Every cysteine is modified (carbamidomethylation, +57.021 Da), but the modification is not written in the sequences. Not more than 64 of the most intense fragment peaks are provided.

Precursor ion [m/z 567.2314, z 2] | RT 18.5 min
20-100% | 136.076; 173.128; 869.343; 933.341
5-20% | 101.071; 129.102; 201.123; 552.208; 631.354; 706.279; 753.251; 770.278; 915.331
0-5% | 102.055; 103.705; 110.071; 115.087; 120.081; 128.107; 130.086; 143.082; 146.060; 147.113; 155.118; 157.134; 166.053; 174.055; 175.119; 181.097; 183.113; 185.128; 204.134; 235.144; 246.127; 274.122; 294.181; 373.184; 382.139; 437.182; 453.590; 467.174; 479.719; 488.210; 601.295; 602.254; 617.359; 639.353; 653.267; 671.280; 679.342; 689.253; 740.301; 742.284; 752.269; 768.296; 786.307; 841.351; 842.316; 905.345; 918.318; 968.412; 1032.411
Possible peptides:
#1 TVYW[Dioxidation]DRDM[Oxidation] (prob. 0.90)
Modifications: dioxidation on W4 and oxidation on M8; Theoretical neutral mass: 1132.4495 Da; Precursor error: -1.1 ppm; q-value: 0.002; Protein match: Beta-2-microglobulin (B2m, P01887); Position in protein: 112-119; Precursor neutral mass: 1132.448 Da
Fragment assignments:
102.055	y1-CH4SO
136.076	Imm-Y
166.053	y1
173.128	a2
183.113	b2-H2O
201.123	b2
373.184	y3-CH4SO
382.139	internal YW[Dioxidation]
437.182	y3
467.174	y6 2+
488.210	y4-CH4SO
552.208	y4
653.267	internal YW[Dioxidation]DR
706.279	y5-CH4SO
752.269	y5-H2O
753.251	y5-NH3
770.278	y5
869.343	y6-CH4SO
915.331	y6-H2O
933.341	y6
968.412	b7
1032.411	y7

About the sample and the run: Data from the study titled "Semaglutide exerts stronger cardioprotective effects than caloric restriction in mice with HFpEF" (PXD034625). Sample species: Mus musculus. Conditions of this sample: material: blood plasma. The digestion used trypsin. Fragmentation mode: HCD.